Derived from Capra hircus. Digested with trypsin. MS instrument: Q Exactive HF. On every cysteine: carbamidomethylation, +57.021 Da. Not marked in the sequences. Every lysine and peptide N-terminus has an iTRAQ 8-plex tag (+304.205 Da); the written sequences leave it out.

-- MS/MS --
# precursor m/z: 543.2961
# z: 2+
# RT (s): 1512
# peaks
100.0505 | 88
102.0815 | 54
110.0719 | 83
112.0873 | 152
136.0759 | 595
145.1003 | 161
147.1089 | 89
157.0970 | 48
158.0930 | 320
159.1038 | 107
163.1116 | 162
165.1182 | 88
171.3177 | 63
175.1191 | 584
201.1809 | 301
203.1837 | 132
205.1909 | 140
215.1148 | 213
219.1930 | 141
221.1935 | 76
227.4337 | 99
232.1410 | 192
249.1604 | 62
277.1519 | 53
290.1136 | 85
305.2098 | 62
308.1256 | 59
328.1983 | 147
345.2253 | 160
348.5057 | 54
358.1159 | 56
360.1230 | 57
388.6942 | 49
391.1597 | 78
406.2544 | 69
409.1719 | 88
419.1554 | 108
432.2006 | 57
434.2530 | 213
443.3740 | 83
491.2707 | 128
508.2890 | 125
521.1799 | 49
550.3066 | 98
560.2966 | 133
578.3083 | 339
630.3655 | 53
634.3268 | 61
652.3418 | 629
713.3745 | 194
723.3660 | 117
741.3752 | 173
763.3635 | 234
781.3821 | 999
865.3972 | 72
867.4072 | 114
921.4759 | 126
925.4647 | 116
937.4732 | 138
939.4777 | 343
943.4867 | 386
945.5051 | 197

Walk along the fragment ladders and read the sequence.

The precursor ion at m/z 543.2961 carries charge 2+, so its neutral mass is 1084.578 Da.

Reading the y ions from the C-terminus, with water plus a proton (19.018) as the start:
y1 175.1191: +156.1013 = R
y2 232.1410: +57.0219 = G
y3 345.2253: +113.0843 = L/I
y4 508.2890: +163.0637 = Y
y6 652.3418: +144.0528 = a gap that fits G + S (order open)
What remains between the final y ion and the whole peptide (MH+)? 433.24 = E with the terminal +304.21

The b series goes from the N-terminus, and its starting value is a proton (1.007):
b1 434.2530: +433.2457 = E with the terminal +304.21
b3 578.3083: +144.0553 = a gap that fits G + S (order open)
b4 741.3752: +163.0669 = Y
MH+ less water exceeds the last b ion by 326.20, corresponding to an unresolved gap

Result: E<gap 144.0553>YLGR, incomplete where a mass is shown. Any L could be I.

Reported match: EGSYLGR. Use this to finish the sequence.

The gap of 144.0553 is GS, calculated 144.053.
The whole peptide comes to 1084.582 Da, against 1084.578 measured.

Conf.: 99%
Marked peaks:
* 112.09 = immonium R-NH3
* 136.08 = immonium Y
* 158.09 = y1-NH3
* 175.12 = y1
* 215.11 = y2-NH3
* 232.14 = y2
* 290.11 = internal GSY-H2O
* 308.13 = internal GSY
* 328.20 = y3-NH3
* 345.23 = y3
* 434.25 = b1
* 508.29 = y4
* 560.30 = b3-H2O
* 578.31 = b3
* 634.33 = y6-H2O
* 652.34 = y6
* 713.37 = a4
* 723.37 = b4-H2O
* 741.38 = b4